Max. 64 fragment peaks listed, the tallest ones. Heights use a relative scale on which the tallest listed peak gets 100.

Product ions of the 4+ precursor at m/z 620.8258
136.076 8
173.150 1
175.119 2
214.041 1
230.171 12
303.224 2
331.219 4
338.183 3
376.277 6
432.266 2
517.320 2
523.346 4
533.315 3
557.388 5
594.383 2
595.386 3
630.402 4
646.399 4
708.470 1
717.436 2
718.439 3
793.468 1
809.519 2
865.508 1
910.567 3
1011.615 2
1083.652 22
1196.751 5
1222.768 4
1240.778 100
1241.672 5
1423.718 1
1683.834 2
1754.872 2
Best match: (tmt)-SISLYYTGEK(tmt)GQNQDYR, probability 0.90
PTMs: a TMT 6/10/11-plex tag on the N-terminus and a TMT 6/10/11-plex tag on K10
Molecular formula: C104[13C]8H172N26[15N]2O35
Theoretical neutral mass: 2479.2749 Da
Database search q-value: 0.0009
Measured neutral mass: 2479.274 Da
Fragment ions:
175.119,y1 +R
338.183,y2 +Y
1423.718,y10
517.320,b3 +(tmt)-SIS
630.402,b4 +L
793.468,b5 +Y
136.076,Imm-Y
230.171,whole tag

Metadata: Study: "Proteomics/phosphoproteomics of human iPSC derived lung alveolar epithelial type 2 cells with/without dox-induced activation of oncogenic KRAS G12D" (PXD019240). Sample origin: Homo sapiens. Cleaved with trypsin. Data acquired on Q Exactive HF-X. Fragment peaks have been charge-reduced to 1+ wherever their charge could be determined.